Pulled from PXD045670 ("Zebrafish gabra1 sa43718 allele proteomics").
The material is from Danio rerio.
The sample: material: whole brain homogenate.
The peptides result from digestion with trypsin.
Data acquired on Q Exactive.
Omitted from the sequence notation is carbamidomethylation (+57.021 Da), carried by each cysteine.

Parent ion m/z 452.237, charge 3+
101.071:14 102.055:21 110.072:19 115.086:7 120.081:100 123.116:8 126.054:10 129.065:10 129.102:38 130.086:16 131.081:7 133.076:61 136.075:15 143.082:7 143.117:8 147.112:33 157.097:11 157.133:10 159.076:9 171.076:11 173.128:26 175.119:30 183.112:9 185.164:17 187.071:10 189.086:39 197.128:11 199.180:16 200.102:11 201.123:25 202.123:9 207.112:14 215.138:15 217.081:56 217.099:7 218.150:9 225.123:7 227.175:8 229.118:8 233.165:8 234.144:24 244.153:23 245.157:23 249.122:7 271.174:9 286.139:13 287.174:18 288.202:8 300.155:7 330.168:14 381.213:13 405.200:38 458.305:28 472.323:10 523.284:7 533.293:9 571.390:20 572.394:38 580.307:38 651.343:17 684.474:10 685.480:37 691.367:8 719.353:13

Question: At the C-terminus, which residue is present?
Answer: Residue: lysine (K).

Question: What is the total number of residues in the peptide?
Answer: 14 residues long.

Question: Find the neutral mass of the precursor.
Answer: Applying (m/z − 1.00728) × 3 yields 1353.689 Da.

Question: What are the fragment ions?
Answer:
immonium F 120.081
y6 580.307
a2 129.102
y1 147.112
y2 234.144
immonium E 102.055
y7 651.343
y1-NH3 130.086
b3 286.139
y3 381.213
int(AAG) 200.102
b2 157.097
y5 523.284
int(GEI) 300.155

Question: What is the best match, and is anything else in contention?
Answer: VGEIFSAAGAAFSK
Probability: 99%